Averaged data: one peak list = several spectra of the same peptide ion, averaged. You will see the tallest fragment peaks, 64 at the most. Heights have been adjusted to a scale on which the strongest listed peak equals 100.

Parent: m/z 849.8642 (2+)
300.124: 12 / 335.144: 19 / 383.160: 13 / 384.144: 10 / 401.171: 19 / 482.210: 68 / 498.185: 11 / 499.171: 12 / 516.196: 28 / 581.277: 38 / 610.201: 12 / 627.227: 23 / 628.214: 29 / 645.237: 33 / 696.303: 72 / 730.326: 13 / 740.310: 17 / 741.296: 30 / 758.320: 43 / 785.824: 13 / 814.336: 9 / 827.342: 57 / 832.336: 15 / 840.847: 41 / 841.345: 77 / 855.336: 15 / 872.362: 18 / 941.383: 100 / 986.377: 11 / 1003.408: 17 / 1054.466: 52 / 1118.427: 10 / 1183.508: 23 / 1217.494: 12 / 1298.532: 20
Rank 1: AGGNTDELNMDVFC[+57.0215]R [secure]
Modified residues: carbamidomethylation on C14
Intensity explained: 97%
Residues whose order the peaks leave open: G3-N4, C14-R15
Peak identities: 335.144: y2, 482.210: y3, 581.277: y4, 696.303: y5, 827.342: y6, 941.383: y7, 1054.466: y8, 1183.508: y9, 1298.532: y10, 785.824: y13(2+), 814.336: y14(2+), 300.124: b4, 401.171: b5, 516.196: b6, 645.237: b7, 758.320: b8, 872.362: b9, 1003.408: b10, 1118.427: b11, 1217.494: b12, 383.160: b5-H2O, 384.144: b5-NH3, 498.185: b6-H2O, 499.171: b6-NH3, 627.227: b7-H2O, 628.214: b7-NH3, 740.310: b8-H2O, 741.296: b8-NH3, 855.336: b9-NH3, 986.377: b10-NH3, 730.326: a8, 840.847: p-H2O(2+), 841.345: p-NH3(2+)

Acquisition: In terms of species, the sample is from Zea mays. Spectra were acquired by CID fragmentation.